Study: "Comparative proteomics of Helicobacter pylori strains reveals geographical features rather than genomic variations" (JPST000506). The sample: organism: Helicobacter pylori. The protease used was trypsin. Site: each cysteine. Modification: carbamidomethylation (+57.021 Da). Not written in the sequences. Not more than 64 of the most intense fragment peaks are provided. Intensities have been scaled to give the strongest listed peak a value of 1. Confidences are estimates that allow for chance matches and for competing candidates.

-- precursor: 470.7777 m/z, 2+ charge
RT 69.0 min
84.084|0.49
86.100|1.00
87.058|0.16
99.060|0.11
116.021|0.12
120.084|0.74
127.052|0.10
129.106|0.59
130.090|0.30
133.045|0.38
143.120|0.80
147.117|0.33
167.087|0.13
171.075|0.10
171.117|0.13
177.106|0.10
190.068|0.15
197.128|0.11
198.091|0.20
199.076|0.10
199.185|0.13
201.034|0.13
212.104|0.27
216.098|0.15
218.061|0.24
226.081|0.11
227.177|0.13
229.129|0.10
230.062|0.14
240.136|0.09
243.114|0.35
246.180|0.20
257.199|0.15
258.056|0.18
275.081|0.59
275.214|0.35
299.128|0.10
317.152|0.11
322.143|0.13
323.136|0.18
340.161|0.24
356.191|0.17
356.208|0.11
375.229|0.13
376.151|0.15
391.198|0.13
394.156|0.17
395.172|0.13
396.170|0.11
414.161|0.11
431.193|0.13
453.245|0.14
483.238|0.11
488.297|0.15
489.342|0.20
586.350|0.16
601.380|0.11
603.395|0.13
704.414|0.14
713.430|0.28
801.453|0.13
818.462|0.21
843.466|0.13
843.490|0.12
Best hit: PNQLLEVK
Est. probability: 0.85
Close rivals: another sequence or form (0.15)
Backbone bonds with an ion: 6 of 7 | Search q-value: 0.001 | Neutral mass: 939.541 Da
Fragment assignments:
246.180 y2
375.229 y3
843.490 y7
212.104 b2
340.161 b3
453.245 b4
323.136 b3-NH3